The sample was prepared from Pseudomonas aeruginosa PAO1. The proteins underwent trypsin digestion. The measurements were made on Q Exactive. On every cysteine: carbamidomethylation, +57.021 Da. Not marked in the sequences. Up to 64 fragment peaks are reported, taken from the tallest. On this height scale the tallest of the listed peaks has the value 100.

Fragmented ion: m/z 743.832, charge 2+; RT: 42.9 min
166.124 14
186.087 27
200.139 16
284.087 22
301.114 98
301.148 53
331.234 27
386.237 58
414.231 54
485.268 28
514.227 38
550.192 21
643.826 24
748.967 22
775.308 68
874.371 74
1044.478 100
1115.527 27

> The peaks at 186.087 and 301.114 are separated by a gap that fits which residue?
Peak-to-peak difference 115.027; matches aspartate (D), residue mass 115.027.

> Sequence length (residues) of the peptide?
It has 14 residues.

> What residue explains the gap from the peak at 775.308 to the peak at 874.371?
Observed difference: 99.063. Matching residue: valine (V). Residue mass: 99.068.

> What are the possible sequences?
GQDAAGIVTCHDDK
P(correct): 99%

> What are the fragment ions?
514.227 -> y4; 775.308 -> y6 +TC; 874.371 -> y7 +V; 1044.478 -> y9 +GI; 1115.527 -> y10 +A; 186.087 -> b2 +GQ; 301.114 -> b3 +D; 284.087 -> b3-NH3